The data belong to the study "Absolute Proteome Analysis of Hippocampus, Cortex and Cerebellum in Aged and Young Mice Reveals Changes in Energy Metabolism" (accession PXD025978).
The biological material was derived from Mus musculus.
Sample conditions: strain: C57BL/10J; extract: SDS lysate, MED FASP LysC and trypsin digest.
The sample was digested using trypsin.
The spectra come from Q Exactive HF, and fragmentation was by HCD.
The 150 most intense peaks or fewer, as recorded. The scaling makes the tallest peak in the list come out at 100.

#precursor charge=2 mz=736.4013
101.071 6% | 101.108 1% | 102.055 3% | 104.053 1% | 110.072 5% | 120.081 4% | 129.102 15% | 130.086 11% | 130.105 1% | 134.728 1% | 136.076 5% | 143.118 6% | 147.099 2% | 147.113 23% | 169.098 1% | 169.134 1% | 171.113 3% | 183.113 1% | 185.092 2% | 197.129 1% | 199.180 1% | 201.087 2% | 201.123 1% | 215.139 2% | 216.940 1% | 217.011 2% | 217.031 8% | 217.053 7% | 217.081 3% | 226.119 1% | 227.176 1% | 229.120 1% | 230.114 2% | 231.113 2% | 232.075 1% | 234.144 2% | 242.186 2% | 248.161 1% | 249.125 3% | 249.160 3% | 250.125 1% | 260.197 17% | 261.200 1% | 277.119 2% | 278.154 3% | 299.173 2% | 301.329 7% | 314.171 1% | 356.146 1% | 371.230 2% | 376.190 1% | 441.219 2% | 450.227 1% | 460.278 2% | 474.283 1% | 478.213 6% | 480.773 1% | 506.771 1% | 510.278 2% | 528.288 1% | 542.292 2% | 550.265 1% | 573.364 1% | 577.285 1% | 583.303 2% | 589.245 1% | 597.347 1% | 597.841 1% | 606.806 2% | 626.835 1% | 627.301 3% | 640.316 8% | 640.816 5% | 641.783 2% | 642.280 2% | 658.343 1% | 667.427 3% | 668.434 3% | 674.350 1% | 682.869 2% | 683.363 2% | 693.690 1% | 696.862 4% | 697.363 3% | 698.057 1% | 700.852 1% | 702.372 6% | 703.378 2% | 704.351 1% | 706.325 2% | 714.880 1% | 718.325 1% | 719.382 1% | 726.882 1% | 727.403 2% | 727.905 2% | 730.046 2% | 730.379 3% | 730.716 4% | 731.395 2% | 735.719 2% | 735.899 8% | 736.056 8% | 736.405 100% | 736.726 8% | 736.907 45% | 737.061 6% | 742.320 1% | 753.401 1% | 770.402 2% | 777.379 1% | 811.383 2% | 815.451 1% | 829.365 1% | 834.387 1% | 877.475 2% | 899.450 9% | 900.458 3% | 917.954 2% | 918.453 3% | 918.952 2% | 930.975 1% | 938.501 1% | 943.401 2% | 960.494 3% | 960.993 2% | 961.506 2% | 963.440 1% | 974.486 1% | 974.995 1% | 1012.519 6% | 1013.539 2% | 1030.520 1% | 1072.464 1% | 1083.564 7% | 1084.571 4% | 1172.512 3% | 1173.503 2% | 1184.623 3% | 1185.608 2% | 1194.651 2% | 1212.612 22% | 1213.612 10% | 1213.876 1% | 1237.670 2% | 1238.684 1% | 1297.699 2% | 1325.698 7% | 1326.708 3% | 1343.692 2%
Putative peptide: LLEREEEIAELK
Assignment confidence: 99%
Runners-up: none
Molecular formula: C64H110N16O23
Calculated mass: 1470.7930 Da
Mass error: -3.3 ppm
Intensity explained: 55%
Bonds covered: 8 of 11
Specificity: one end was not made by the enzyme
Order not fixed by the main ion series: E3-R4
Assignments:
* 101.108 = immonium K
* 102.055 = immonium E
* 129.102 = y1-H2O
* 130.086 = y1-NH3
* 130.105 = y1-H2O 13C
* 147.113 = y1
* 199.180 = a2
* 227.176 = b2
* 242.186 = y2-H2O
* 260.197 = y2
* 261.200 = y2 13C
* 314.171 = EIA internal
* 371.230 = y3-H2O
* 441.219 = b7-H2O^2
* 450.227 = b7^2
* 460.278 = y4
* 506.771 = b8^2
* 542.292 = b9^2
* 573.364 = y5
* 606.806 = b10^2
* 727.403 = precursor-H2O^2
* 727.905 = precursor-NH3^2
* 736.405 = precursor^2
* 736.907 = precursor^2 13C
* 770.402 = b6
* 899.450 = b7
* 900.458 = b7 13C
* 960.494 = y8
* 961.506 = y8 13C
* 1012.519 = b8
* 1083.564 = b9
* 1084.571 = b9 13C
* 1184.623 = a10
* 1212.612 = b10
* 1213.612 = b10 13C
* 1297.699 = a11
* 1325.698 = b11
* 1326.708 = b11 13C